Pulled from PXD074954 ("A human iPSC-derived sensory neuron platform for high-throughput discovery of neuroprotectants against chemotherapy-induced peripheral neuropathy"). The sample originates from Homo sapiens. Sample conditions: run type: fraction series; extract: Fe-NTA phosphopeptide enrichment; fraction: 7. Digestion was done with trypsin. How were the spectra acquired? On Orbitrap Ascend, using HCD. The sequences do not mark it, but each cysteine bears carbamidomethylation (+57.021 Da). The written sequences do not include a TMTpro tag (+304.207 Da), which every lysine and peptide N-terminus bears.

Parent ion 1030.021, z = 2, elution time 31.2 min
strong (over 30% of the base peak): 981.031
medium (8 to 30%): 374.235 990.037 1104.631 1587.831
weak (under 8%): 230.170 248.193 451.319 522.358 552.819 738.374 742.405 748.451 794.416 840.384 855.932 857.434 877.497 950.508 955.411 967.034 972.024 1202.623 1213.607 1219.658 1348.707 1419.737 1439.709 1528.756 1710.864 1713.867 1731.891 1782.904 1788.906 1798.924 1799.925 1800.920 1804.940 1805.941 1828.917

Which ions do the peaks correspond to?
{"y1": 451.32, "y2": 522.36, "y7^2": 552.82, "b5-98": 742.41, "y4": 748.45, "y12^2": 794.42, "b5": 840.38, "b6-98": 857.43, "y5": 877.50, "b6": 955.41, "precursor-98^2": 981.03, "y7": 1104.63, "y8-17": 1202.62, "b9-98": 1213.61, "y8": 1219.66, "y9": 1348.71, "y10": 1419.74, "b11-98": 1439.71, "y12": 1587.83}

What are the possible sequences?
1. S(ph)PAAEDAREPEAK: 99%